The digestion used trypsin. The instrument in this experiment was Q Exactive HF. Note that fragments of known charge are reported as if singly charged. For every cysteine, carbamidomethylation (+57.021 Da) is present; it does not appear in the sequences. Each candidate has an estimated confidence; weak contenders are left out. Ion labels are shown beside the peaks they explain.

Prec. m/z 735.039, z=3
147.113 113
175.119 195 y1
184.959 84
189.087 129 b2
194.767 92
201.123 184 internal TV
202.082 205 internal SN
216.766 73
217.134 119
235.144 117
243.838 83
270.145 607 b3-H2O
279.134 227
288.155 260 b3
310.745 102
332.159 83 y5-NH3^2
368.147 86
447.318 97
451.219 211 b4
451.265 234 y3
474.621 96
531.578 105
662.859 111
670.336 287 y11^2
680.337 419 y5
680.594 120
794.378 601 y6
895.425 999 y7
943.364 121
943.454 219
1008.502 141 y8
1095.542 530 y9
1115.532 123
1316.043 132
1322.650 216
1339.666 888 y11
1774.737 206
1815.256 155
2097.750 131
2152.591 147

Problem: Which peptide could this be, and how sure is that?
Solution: STVYVSNLPFSLTNNDLYR, 99%

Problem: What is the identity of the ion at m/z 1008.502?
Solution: m/z 1008.502 is identified as y8, representing the last 8 residues (LTNNDLYR), charge 1+.

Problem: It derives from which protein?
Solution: Zinc finger CCHC-type and RNA-binding motif-containing protein 1 (Zcrb1, Q9CZ96), residues 10 to 28.

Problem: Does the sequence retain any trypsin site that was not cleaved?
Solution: No.

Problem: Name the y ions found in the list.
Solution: y1, y3, y5, y6, y7, y8, y9 and y11.